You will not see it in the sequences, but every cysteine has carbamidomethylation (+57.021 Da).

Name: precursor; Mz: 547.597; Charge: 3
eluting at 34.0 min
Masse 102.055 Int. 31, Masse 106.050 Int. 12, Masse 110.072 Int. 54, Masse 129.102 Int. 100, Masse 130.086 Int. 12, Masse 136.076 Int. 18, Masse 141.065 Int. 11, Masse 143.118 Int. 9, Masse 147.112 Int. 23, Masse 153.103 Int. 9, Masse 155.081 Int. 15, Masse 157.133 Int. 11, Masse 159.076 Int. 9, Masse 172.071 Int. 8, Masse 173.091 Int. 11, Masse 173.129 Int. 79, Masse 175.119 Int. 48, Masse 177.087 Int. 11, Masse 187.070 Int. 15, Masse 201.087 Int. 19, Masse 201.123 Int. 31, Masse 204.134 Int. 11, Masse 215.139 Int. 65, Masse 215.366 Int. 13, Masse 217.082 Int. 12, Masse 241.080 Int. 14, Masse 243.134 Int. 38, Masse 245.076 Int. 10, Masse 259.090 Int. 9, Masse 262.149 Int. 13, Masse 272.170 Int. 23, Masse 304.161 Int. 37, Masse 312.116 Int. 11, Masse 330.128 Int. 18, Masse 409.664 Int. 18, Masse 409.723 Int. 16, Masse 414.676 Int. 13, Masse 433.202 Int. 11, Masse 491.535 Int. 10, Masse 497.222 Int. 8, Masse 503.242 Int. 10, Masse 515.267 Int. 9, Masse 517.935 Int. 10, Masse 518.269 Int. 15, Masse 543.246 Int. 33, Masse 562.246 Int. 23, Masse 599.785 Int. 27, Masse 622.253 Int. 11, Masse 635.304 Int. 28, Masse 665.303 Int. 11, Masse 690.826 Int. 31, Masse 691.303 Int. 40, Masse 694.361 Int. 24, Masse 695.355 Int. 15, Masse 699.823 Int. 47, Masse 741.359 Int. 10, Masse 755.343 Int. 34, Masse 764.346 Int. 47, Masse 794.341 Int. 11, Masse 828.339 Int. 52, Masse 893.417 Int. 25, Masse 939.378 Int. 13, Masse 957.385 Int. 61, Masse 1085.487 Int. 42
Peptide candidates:
1) IEEAIKEHEEEER - 99%
PTMs: none; Formula: C68H109N19O28; Monoisotopic mass: 1639.7689 Da; Share of listed intensity explained: 54%; Backbone bonds with an ion: 11 of 12; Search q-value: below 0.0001; Protein match: Hsp90 co-chaperone Cdc37 (DPMN_043865, A0A9D4D1X2); Protein positions: 66-78; Order not shown by the fragments: H8-E9
Identified fragments: 102.06 [imm E], 110.07 [imm H], 173.09 [int EA-CO], 175.12 [y1], 201.09 [int EA], 215.14 [a2], 241.08 [int EE-H2O], 243.13 [b2], 259.09 [int EE], 304.16 [y2], 312.12 [int EEA-H2O], 330.13 [int EEA], 414.68 [y6^2], 433.20 [y3], 543.25 [y8^2], 562.25 [y4], 599.79 [y9^2], 635.30 [y10^2], 690.83 [y11-H2O^2], 699.82 [y11^2], 755.34 [y12-H2O^2], 764.35 [y12^2], 828.34 [y6], 939.38 [y7-H2O], 957.39 [y7], 1085.49 [y8]

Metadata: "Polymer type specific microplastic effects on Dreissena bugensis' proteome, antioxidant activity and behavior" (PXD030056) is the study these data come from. Sample organism: Dreissena rostriformis bugensis. The sample: material: digestive gland. Peptides were generated by digestion with trypsin. Instrument of acquisition: Q Exactive HF-X.